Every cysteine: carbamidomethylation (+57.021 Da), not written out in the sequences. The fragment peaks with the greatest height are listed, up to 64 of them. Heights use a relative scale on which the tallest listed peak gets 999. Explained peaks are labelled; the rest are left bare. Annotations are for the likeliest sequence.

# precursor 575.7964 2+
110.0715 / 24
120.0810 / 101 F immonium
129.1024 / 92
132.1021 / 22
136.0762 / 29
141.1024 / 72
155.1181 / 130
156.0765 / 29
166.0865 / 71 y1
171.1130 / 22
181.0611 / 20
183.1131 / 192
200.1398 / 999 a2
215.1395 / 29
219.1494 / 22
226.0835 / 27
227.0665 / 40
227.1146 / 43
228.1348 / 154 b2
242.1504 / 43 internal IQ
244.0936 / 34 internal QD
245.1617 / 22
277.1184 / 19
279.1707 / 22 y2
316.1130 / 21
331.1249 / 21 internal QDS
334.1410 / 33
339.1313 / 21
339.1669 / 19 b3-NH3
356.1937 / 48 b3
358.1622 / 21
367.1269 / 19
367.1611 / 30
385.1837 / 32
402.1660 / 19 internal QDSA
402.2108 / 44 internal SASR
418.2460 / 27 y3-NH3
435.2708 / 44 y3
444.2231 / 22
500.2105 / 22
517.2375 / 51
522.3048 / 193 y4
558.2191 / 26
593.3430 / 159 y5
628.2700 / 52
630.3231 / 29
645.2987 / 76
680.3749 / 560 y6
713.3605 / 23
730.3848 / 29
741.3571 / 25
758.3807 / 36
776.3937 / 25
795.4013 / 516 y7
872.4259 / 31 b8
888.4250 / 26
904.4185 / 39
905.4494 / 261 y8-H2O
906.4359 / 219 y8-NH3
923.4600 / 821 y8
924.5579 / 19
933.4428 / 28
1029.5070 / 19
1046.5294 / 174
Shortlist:
- NIQDSASRIF (prob. 99%)
PTMs: none | Calculated monoisotopic mass: 1149.5778 Da | Precursor mass error: +0.4 ppm | Matched intensity: 72% | Bond coverage: 8 of 9 | Source protein: Transcription initiation factor IIB (ttb-1, O16991) | Measured neutral mass: 1149.578 Da

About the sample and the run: Species: Caenorhabditis elegans. Recorded for this sample: strain: syp-4::ha(ie29); gfp::cosa-1(meIs8); genotype: HA-tagged SYP-4, GFP-tagged COSA-1; material: meiotic nuclei from germline; time: young adult (48 hours after L1); medium: peptone-enriched nematode growth medium with E. coli OP50; treatment: bait: anti-HA antibody (SYP-4::HA); extract: anti-HA immunoprecipitation, in-gel digestion. enzyme=chymotrypsin.